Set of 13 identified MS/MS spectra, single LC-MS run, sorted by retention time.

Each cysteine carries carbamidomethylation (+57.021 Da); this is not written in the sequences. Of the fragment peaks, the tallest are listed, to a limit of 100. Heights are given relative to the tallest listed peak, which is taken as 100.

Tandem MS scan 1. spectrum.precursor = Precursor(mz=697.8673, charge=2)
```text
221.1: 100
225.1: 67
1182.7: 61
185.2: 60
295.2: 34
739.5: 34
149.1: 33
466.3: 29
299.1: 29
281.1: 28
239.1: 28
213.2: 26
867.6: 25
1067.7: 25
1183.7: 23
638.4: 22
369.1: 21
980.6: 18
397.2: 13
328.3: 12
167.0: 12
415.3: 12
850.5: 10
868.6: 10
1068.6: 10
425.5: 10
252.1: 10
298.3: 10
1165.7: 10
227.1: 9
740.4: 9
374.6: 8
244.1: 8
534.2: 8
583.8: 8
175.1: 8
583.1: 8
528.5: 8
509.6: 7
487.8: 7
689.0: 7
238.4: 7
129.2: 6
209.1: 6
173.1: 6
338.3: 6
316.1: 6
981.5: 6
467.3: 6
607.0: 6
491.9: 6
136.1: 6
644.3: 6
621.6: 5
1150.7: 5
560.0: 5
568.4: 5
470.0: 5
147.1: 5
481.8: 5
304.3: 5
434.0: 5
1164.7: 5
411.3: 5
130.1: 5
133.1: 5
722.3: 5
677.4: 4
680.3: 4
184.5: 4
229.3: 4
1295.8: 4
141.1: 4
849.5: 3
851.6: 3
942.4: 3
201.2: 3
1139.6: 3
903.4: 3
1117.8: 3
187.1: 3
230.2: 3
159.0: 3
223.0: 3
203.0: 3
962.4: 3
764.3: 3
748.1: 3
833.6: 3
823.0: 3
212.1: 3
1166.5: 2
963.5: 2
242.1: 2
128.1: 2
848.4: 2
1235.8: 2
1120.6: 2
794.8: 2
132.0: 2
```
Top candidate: VIDSLQTGDKYR, probability 0.99
Mods: none | Share of listed intensity explained: 42% | Cleavages seen: 9 of 11 | From protein: Peroxidase (FOXG_15430, A0A0J9WU90) | Location: 164-175 | Precursor neutral mass: 1393.720 Da
Peak labels: 1182.7 [y10], 185.2 [a2], 739.5 [y6], 466.3 [y3], 213.2 [b2], 867.6 [y7], 1067.7 [y9], 1183.7 [y10 iso1], 638.4 [y5], 980.6 [y8], 397.2 [b4-18], 328.3 [b3], 415.3 [b4], 850.5 [y7-17], 868.6 [y7 iso1], 1068.6 [y9 iso1], 425.5 [y7-18^2+], 1165.7 [y10-17], 740.4 [y6 iso1], 528.5 [b5], 338.3 [y2], 981.5 [y8 iso1], 467.3 [y3 iso1], 136.1 [imm Y], 1164.7 [y10-18], 1295.8 [y11], 849.5 [y7-18], 851.6 [y7-17 iso1], 1166.5 [y10-17 iso1]

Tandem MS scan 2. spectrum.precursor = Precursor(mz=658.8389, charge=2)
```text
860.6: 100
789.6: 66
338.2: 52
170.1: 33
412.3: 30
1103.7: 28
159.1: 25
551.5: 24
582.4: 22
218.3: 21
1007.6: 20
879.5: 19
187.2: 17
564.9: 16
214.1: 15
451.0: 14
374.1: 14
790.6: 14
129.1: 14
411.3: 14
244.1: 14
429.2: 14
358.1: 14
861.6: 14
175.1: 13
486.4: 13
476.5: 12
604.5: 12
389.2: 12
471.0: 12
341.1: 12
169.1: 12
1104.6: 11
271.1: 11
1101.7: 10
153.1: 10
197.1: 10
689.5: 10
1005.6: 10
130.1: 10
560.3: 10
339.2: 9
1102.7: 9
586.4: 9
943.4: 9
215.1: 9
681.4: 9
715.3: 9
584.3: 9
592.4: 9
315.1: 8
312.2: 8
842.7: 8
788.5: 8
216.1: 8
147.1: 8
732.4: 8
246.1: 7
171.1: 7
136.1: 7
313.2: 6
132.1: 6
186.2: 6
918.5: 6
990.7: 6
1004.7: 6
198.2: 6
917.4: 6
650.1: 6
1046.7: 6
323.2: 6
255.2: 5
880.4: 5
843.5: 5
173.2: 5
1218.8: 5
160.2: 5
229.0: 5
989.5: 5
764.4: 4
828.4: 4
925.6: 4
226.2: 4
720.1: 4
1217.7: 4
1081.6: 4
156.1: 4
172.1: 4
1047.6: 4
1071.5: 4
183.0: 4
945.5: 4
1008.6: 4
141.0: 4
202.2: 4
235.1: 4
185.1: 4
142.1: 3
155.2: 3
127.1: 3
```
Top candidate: VNGWAGQQSITR, probability 0.99
Mods: none | Share of listed intensity explained: 34% | Cleavages seen: 10 of 11 | Precursor neutral mass: 1315.663 Da
Peak labels: 860.6 [y8], 789.6 [y7], 1103.7 [y10], 159.1 [imm W], 214.1 [b2], 790.6 [y7 iso1], 429.2 [a4], 861.6 [y8 iso1], 175.1 [y1], 476.5 [y4], 604.5 [y5], 389.2 [y3], 1104.6 [y10 iso1], 271.1 [b3], 197.1 [b2-17], 586.4 [y5-18], 732.4 [y6], 186.2 [a2], 1046.7 [y9], 1217.7 [y11], 1047.6 [y9 iso1]

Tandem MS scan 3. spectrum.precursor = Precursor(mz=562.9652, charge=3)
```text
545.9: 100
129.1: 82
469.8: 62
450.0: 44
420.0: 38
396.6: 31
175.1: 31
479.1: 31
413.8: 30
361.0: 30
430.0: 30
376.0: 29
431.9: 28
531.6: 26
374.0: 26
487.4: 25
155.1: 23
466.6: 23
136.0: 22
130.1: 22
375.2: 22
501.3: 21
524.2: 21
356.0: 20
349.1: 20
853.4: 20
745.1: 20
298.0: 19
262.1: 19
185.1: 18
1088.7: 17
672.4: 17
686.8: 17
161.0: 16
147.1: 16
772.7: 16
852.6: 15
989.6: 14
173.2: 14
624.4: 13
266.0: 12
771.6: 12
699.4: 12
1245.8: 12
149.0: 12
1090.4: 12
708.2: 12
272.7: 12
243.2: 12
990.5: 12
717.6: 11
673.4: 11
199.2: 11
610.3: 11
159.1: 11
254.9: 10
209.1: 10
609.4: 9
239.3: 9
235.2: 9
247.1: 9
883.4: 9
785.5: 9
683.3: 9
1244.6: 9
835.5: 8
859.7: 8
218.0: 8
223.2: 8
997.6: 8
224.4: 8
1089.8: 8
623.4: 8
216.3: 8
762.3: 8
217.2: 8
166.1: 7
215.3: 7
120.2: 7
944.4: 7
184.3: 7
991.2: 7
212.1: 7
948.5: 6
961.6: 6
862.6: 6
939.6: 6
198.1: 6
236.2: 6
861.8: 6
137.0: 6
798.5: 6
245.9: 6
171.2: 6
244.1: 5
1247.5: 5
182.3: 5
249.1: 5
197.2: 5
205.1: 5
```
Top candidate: KAGSVGVVHLEFNSDK, probability 0.99
Mods: none | Share of listed intensity explained: 20% | Cleavages seen: 11 of 15 | From protein: 6-phosphogluconolactonase (FOXG_10324, A0A0J9VG67) | Location: 111-126 | Precursor neutral mass: 1685.874 Da
Peak labels: 129.1 [b3^2+ or y1-18], 396.6 [y10^3+], 175.1 [y3^2+], 349.1 [y3], 262.1 [y2], 1088.7 [y9], 672.4 [y12^2+], 147.1 [y1], 852.6 [y7], 989.6 [y8], 610.3 [y5], 1244.6 [y11], 835.5 [b9], 1089.8 [y9 iso1], 120.2 [imm F], 948.5 [b10], 182.3 [b2-18]

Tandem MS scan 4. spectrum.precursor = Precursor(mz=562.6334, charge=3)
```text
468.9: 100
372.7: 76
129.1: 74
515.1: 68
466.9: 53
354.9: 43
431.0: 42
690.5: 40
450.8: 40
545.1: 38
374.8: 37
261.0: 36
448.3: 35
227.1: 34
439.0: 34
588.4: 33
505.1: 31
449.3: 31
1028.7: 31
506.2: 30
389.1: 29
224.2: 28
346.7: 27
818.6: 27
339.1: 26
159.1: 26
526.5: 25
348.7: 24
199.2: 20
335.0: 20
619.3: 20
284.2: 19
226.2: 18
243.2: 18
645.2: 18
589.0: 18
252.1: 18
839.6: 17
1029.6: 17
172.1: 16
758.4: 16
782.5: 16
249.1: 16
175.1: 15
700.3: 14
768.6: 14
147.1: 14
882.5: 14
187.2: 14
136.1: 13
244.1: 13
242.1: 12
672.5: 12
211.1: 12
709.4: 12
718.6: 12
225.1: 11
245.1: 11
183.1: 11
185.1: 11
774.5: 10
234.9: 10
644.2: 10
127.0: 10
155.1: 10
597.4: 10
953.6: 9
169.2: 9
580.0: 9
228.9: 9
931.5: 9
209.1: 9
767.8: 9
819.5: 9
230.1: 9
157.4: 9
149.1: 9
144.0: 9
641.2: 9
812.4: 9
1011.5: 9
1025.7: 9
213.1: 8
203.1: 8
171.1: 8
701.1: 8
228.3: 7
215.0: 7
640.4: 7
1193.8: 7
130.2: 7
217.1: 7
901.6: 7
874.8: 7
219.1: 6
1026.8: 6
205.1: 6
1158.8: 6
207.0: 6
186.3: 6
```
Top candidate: NGPELFPLKADDKNK, probability 0.99
Mods: none | Share of listed intensity explained: 25% | Cleavages seen: 11 of 14 | From protein: Alcohol dehydrogenase (NADP+) (FOXG_11406, A0A0J9VK05) | Location: 121-135 | Precursor neutral mass: 1684.878 Da
Peak labels: 129.1 [y1-18], 515.1 [y9^2+], 690.5 [y6], 261.0 [y2], 588.4 [y10^2+], 1028.7 [y9], 818.6 [y7], 619.3 [y5], 243.2 [y2-18], 645.2 [y11^2+], 252.1 [b3-17], 1029.6 [y9 iso1], 172.1 [b2], 147.1 [y1], 672.5 [y6-18], 709.4 [y12^2+], 155.1 [b2-17], 931.5 [y8], 819.5 [y7 iso1], 1158.8 [y10-17]

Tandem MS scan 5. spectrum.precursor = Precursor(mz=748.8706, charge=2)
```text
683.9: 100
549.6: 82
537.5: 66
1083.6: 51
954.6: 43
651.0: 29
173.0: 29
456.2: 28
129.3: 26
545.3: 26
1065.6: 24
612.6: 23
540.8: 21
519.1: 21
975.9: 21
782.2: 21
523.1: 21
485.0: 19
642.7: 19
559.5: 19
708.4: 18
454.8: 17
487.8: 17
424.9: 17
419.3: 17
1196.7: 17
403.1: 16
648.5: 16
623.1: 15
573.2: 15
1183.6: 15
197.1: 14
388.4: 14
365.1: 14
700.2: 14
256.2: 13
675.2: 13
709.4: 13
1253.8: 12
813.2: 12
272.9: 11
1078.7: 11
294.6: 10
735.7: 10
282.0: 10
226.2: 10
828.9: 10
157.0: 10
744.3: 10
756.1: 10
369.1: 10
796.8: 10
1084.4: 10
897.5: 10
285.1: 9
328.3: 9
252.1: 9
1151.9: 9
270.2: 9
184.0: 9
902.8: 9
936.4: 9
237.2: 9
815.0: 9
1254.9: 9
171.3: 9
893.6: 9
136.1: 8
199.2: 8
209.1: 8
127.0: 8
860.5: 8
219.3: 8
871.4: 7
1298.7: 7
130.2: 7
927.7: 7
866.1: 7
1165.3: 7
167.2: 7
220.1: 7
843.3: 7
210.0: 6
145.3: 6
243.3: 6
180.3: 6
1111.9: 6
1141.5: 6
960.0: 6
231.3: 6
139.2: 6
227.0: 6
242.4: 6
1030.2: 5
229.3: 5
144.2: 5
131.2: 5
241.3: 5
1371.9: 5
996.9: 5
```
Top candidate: TAAGLEGTSGAFTSAR, probability 0.90
Mods: none | Share of listed intensity explained: 15% | Cleavages seen: 6 of 15 | From protein: Probable glucan endo-1,3-beta-glucosidase eglC (FOXG_06359, A0A0J9WLP2) | Location: 46-61 | Precursor neutral mass: 1495.727 Da
Peak labels: 1083.6 [y11], 954.6 [y10], 173.0 [b2], 1065.6 [y11-18], 1196.7 [y12], 1253.8 [y13], 226.2 [b3-18], 897.5 [y9], 1254.9 [y13 iso1], 145.3 [a2], 229.3 [y2-17]

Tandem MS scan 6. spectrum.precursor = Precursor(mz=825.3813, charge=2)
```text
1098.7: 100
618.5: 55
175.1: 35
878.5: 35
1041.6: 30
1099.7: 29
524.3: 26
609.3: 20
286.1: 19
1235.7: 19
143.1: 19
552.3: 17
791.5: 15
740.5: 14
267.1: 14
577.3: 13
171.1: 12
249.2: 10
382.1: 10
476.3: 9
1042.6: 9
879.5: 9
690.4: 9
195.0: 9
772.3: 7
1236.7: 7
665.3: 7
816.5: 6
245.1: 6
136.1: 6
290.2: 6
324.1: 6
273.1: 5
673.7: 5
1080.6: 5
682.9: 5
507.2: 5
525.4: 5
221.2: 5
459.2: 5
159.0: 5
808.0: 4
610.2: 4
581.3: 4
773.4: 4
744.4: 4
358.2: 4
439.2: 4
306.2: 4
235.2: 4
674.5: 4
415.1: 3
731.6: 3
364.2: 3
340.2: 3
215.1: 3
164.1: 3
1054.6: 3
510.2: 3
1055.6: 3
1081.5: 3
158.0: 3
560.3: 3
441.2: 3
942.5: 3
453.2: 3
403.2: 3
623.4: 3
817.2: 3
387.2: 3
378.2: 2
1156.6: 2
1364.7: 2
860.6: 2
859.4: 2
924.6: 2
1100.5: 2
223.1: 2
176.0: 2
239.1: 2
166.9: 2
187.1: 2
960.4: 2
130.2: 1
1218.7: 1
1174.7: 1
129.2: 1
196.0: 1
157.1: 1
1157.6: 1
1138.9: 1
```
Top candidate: AVDEHGYSTLTWDR, probability 0.99
Mods: none | Share of listed intensity explained: 76% | Cleavages seen: 12 of 13 | From protein: AB hydrolase-1 domain-containing protein (FOXG_02468, A0A0J9UF20) | Location: 123-136 | Precursor neutral mass: 1648.748 Da
Peak labels: 1098.7 [y9], 618.5 [y10^2+], 175.1 [y1], 878.5 [y7], 1041.6 [y8], 1099.7 [y9 iso1], 524.3 [a5], 609.3 [b6], 286.1 [b3], 1235.7 [y10], 143.1 [a2], 552.3 [b5], 791.5 [y6], 740.5 [y12^2+], 577.3 [y4], 171.1 [b2], 476.3 [y3], 1042.6 [y8 iso1], 879.5 [y7 iso1], 690.4 [y5], 772.3 [b7], 1236.7 [y10 iso1], 816.5 [prec-18^2+], 136.1 [imm Y], 290.2 [y2], 273.1 [y2-17], 1080.6 [y9-18], 682.9 [y11^2+], 459.2 [y3-17], 610.2 [b6 iso1], 581.3 [a6], 744.4 [a7], 415.1 [b4], 560.3 [y4-17], 942.5 [b9-18], 387.2 [a4], 1156.6 [b11-18], 1364.7 [y11], 859.4 [b8]

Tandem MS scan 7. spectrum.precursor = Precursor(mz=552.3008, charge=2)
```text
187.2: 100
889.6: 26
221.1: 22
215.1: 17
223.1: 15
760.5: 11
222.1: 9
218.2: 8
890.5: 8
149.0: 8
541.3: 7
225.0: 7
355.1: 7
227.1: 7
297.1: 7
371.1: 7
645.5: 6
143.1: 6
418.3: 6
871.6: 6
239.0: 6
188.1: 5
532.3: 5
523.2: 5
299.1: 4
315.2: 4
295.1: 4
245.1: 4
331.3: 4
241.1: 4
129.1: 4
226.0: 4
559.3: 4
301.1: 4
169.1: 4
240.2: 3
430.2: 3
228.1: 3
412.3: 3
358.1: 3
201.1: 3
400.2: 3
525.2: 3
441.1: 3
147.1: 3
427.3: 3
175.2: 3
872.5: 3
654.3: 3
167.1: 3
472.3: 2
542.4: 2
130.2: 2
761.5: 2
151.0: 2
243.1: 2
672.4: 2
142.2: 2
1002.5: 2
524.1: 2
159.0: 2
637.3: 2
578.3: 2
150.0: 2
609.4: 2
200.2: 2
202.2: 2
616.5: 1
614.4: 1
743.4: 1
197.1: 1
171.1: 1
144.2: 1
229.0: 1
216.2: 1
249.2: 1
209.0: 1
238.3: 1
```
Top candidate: TLEDLNSIAK, probability 0.99
Mods: none | Share of listed intensity explained: 48% | Cleavages seen: 8 of 9 | From protein: Peptide hydrolase (FOXG_02417, A0A0J9UEX1) | Location: 40-49 | Precursor neutral mass: 1102.587 Da
Peak labels: 187.2 [a2], 889.6 [y8], 215.1 [b2], 760.5 [y7], 218.2 [y2], 890.5 [y8 iso1], 645.5 [y6], 418.3 [y4], 871.6 [y8-18], 532.3 [y5], 331.3 [y3], 129.1 [y1-18], 201.1 [y2-17], 400.2 [y4-18], 147.1 [y1], 761.5 [y7 iso1]

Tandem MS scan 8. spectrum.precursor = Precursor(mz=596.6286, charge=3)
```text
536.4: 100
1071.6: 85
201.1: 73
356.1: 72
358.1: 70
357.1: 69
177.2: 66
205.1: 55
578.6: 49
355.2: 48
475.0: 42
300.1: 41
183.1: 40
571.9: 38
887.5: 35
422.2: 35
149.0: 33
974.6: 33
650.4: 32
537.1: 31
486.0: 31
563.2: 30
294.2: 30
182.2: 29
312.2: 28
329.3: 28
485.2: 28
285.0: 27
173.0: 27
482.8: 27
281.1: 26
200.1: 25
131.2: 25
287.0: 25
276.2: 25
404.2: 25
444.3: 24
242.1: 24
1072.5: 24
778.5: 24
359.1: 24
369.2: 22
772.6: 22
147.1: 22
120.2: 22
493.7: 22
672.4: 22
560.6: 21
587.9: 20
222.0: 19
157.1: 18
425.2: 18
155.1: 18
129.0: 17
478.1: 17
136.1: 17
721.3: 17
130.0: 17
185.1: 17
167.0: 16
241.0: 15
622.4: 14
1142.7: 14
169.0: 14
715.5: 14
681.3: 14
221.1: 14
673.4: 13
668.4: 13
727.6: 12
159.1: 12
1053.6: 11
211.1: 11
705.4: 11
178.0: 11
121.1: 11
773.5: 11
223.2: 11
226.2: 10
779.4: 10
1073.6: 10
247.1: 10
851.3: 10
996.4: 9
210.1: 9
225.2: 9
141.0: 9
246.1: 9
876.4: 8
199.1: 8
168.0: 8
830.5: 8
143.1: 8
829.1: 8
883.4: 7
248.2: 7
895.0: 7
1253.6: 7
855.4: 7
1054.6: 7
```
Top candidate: GFIQAEAPSDGHGVQFK, probability 0.99
Mods: none | Share of listed intensity explained: 33% | Cleavages seen: 11 of 16 | From protein: superoxide dismutase (FOXG_00474, A0A0J9U6E7) | Location: 60-76 | Precursor neutral mass: 1786.864 Da
Peak labels: 536.4 [y10^2+], 1071.6 [y10], 358.1 [y10^3+], 177.2 [a2], 205.1 [b2], 578.6 [y5], 571.9 [y11^2+], 887.5 [y8], 422.2 [y3], 974.6 [y9], 294.2 [y2], 276.2 [y2-18], 444.3 [y8^2+], 1072.5 [y10 iso1], 772.6 [y7], 147.1 [y1], 120.2 [imm F], 1142.7 [y11], 715.5 [y6], 773.5 [y7 iso1], 883.4 [b9-18], 1253.6 [y12-18]

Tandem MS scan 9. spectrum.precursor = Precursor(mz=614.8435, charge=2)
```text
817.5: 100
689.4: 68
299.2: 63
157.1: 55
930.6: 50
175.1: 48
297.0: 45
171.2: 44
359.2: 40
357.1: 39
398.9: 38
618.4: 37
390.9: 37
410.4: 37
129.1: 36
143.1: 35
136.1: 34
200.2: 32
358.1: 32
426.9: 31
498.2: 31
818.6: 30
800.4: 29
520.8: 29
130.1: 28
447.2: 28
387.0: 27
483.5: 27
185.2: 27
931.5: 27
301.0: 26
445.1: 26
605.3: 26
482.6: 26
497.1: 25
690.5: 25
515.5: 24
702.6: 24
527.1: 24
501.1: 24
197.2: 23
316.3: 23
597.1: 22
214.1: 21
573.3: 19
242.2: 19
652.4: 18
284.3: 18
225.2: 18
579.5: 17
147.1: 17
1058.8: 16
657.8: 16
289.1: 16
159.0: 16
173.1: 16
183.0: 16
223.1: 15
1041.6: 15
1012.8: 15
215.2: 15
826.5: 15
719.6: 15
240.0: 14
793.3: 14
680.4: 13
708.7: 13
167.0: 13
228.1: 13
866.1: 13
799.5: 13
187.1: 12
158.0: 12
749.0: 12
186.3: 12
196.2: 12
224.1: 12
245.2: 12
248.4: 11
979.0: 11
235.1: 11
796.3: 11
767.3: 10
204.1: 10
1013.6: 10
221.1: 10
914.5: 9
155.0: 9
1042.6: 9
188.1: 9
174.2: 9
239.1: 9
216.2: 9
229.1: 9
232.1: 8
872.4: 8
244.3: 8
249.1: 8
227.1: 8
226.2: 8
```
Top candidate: VAQIQAGSIWR, probability 0.99
Mods: none | Share of listed intensity explained: 30% | Cleavages seen: 6 of 10 | From protein: FAD-binding PCMH-type domain-containing protein (FOXG_08948, A0A0J9V8S8) | Location: 126-136 | Precursor neutral mass: 1227.672 Da
Peak labels: 817.5 [y7], 689.4 [y6], 299.2 [b3], 157.1 [y1-18], 930.6 [y8], 175.1 [y1], 171.2 [b2], 618.4 [y5], 143.1 [a2], 818.6 [y7 iso1], 800.4 [y7-17], 931.5 [y8 iso1], 690.5 [y6 iso1], 159.0 [imm W], 1041.6 [y9-17], 799.5 [y7-18], 1042.6 [y9-17 iso1]

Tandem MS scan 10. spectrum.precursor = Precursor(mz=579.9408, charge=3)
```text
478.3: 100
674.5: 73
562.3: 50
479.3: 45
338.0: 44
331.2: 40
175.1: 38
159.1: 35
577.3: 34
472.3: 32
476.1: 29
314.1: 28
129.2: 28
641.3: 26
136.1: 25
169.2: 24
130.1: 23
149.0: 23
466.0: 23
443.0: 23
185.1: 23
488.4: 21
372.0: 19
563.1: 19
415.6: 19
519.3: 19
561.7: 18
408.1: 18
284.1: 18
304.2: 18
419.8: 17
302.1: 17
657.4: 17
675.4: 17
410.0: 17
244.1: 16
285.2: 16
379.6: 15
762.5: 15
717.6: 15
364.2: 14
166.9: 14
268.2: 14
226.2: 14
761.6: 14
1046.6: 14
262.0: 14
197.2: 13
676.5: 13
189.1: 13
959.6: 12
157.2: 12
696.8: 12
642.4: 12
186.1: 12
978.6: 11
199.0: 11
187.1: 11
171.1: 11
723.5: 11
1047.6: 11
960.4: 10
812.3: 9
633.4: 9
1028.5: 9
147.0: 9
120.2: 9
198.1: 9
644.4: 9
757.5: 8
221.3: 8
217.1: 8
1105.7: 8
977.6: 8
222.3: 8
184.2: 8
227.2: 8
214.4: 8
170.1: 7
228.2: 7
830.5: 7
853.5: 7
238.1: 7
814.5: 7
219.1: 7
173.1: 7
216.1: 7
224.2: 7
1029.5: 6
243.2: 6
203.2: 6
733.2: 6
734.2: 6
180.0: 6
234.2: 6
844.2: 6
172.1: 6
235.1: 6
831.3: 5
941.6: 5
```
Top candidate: ESDWDKSESPVFGVR, probability 0.99
Mods: none | Share of listed intensity explained: 30% | Cleavages seen: 7 of 14 | From protein: Minor extracellular protease vpr (FOXG_14564, A0A0J9WTI6) | Location: 856-870 | Precursor neutral mass: 1736.801 Da
Peak labels: 478.3 [y4], 674.5 [y6], 338.0 [y6^2+], 331.2 [y3], 175.1 [y1], 159.1 [imm W], 577.3 [y5], 314.1 [b3-18 or y3-17], 304.2 [a3], 675.4 [y6 iso1], 761.6 [y13^2+], 189.1 [a2], 199.0 [b2-18], 120.2 [imm F], 217.1 [b2], 977.6 [y9]

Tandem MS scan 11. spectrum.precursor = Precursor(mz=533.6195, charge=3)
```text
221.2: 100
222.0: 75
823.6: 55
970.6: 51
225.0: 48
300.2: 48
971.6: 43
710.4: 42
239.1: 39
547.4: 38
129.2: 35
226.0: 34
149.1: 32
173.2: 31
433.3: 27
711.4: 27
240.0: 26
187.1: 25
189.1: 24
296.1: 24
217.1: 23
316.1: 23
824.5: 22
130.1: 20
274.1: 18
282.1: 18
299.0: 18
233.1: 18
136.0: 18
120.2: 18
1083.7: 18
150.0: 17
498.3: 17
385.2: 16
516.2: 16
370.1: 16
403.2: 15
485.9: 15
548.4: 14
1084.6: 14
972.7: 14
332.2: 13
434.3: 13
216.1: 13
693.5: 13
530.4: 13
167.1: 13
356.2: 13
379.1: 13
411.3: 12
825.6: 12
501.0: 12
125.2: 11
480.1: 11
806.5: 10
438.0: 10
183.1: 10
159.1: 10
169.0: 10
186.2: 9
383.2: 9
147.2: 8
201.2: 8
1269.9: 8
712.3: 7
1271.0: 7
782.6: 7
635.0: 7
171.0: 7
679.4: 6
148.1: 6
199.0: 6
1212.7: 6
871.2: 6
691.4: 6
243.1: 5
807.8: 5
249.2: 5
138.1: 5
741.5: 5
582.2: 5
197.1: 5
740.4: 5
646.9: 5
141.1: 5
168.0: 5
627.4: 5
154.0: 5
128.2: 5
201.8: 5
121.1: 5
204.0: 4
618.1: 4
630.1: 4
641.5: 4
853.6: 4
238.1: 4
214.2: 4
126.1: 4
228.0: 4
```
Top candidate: LSEGELFLYNTGKK, probability 0.98
Mods: none | Share of listed intensity explained: 30% | Cleavages seen: 11 of 13 | From protein: Cell wall protein PhiA (FOXG_18408, A0A0J9UHV8) | Location: 88-101 | Precursor neutral mass: 1597.837 Da
Peak labels: 823.6 [y7], 970.6 [y8], 710.4 [y6], 547.4 [y5], 129.2 [y1-18], 173.2 [a2], 433.3 [y4], 824.5 [y7 iso1], 136.0 [imm Y], 120.2 [imm F], 1083.7 [y9], 498.3 [b5-18], 516.2 [b5], 485.9 [y8^2+], 548.4 [y5 iso1], 1084.6 [y9 iso1], 332.2 [y3], 530.4 [y5-17], 806.5 [y7-17], 147.2 [y1], 201.2 [b2], 1212.7 [y10], 138.1 [y2^2+]

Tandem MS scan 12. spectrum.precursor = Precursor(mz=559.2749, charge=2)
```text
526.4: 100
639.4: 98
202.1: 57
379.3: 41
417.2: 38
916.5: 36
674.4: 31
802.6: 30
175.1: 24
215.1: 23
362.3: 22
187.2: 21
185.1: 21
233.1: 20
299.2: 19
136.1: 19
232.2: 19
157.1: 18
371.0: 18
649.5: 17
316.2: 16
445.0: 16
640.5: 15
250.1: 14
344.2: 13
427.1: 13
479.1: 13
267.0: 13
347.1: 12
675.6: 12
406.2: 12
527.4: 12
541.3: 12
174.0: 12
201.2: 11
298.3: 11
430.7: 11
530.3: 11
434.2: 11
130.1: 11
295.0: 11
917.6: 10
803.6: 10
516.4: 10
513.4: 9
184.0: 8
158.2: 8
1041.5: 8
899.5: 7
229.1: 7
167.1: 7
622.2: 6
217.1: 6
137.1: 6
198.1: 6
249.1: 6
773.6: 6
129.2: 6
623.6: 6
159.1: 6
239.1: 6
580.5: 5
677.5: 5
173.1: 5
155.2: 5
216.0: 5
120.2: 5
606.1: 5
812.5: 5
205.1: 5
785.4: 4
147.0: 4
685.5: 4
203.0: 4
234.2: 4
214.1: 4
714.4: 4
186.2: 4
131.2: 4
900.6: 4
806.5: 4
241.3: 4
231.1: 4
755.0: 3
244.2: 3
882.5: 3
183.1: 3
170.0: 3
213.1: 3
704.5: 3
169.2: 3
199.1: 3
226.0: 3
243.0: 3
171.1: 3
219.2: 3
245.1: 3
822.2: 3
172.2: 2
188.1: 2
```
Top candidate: SNNYLFFGR, probability 0.99
Mods: none | Share of listed intensity explained: 51% | Cleavages seen: 7 of 8 | From protein: Crh-like protein (FOXG_05950, A0A0J9WLB1) | Location: 87-95 | Precursor neutral mass: 1116.535 Da
Peak labels: 526.4 [y4], 639.4 [y5], 202.1 [b2], 379.3 [y3], 916.5 [y7], 802.6 [y6], 175.1 [y1], 362.3 [y3-17], 185.1 [b2-17], 299.2 [b3-17], 136.1 [imm Y], 232.2 [y2], 157.1 [y1-18], 316.2 [b3], 640.5 [y5 iso1], 479.1 [b4], 527.4 [y4 iso1], 298.3 [b3-18], 917.6 [y7 iso1], 803.6 [y6 iso1], 184.0 [b2-18], 899.5 [y7-17], 120.2 [imm F], 214.1 [y2-18], 900.6 [y7-17 iso1]

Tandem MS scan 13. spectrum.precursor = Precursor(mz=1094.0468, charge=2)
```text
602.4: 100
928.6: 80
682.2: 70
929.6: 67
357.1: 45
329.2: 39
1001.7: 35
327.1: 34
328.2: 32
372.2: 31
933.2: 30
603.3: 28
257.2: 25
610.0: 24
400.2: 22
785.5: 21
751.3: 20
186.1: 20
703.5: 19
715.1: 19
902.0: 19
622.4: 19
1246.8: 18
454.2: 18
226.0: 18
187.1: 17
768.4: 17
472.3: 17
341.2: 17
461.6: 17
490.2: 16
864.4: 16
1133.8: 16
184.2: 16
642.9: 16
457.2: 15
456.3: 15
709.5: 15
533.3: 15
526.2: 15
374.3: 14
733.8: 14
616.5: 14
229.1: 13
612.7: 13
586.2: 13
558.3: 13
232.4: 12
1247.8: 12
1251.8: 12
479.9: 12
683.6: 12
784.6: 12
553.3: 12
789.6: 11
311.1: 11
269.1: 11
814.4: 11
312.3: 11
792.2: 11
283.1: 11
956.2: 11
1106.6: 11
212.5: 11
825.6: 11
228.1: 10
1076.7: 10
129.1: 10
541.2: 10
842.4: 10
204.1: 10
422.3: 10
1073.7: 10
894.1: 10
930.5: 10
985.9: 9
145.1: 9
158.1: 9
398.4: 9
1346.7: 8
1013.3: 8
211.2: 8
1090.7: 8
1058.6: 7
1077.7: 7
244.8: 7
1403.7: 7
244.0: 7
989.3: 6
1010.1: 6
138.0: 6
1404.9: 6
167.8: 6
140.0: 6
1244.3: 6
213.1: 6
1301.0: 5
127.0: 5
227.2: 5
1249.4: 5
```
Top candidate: TLNAADAQGVNGFPQTPMQVK, probability 0.99
Mods: none | Share of listed intensity explained: 29% | Cleavages seen: 10 of 20 | From protein: Crh-like protein (FOXG_05950, A0A0J9WLB1) | Location: 185-205 | Precursor neutral mass: 2186.079 Da
Peak labels: 602.4 [y5], 928.6 [y8], 329.2 [b3], 372.2 [a4], 603.3 [y5 iso1], 400.2 [b4], 785.5 [b8], 703.5 [y6], 1246.8 [y11], 454.2 [b5-17], 768.4 [b8-17], 374.3 [y3], 586.2 [b6], 1247.8 [y11 iso1], 311.1 [b3-18], 814.4 [a9 or y7-17], 129.1 [y1-18], 842.4 [b9], 1058.6 [y9-17]

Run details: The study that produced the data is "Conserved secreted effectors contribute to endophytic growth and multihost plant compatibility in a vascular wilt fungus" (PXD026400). Organism(s): Fusarium oxysporum f. sp. lycopersici 4287. Sample details: strain: 4287; extract: secreted proteins, 3 kDa cutoff concentrate, in-gel trypsin digest. For digestion, trypsin was used. Data acquired on LTQ Orbitrap Elite. Fragments were measured at unit resolution, so match them within 0.5 m/z.